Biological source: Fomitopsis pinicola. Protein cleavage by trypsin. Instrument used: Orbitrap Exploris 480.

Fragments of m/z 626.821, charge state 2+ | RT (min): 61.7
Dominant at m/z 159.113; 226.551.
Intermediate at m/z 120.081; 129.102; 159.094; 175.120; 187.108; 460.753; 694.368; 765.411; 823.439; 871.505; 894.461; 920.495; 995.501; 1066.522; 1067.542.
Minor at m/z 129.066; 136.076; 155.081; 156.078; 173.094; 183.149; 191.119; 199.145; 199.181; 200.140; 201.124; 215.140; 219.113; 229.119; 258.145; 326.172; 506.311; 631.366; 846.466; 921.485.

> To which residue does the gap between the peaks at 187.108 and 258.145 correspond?
Peak-to-peak difference 71.037; matches alanine (A), residue mass 71.037.

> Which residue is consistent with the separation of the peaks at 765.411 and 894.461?
Gap: 129.050 | Match: glutamate (E) | Residue mass: 129.043

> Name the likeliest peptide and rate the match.
SVATEAGMFAIR (99%)

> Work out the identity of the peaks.
159.113: a2 | 120.081: immonium F | 765.411: y7 | 187.108: b2 | 894.461: y8 | 1066.522: y10 | 694.368: y6 | 995.501: y9 | 175.120: y1 | 506.311: y4 | 258.145: b3 | 129.066: internal-AG | 155.081: internal-AT-H2O | 173.094: internal-AT | 191.119: internal-FA-CO | 219.113: internal-FA

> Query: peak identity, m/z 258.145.
The annotation at m/z 258.145 is b3, which stands for the first 3 residues (SVA), charge 1+.